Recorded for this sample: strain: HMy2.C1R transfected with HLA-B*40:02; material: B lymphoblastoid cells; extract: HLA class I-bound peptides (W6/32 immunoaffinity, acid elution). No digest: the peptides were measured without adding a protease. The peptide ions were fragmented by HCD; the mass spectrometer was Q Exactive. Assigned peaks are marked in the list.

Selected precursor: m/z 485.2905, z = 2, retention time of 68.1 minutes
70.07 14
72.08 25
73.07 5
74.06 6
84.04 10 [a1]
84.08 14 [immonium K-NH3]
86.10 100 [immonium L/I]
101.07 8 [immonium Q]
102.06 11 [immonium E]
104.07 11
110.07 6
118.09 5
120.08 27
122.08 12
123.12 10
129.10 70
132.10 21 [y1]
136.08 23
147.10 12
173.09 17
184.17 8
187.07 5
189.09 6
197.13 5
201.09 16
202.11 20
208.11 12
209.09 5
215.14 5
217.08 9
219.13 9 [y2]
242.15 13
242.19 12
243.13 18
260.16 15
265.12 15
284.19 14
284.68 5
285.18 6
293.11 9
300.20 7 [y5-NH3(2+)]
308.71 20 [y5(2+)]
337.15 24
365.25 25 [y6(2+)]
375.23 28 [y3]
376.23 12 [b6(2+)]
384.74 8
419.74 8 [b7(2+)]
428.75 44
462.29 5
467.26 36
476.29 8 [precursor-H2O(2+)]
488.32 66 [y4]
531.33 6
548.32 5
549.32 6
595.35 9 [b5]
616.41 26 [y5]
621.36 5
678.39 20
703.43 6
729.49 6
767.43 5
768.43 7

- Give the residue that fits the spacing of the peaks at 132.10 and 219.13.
  Gap of 87.03 observed, consistent with residue mass 87.03 for serine (S).

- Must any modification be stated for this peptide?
  Yes. Present: cyclisation to pyroglutamate on the N-terminus.

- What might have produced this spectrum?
  [-17.0265]-QELKLRSL
Match confidence: 99%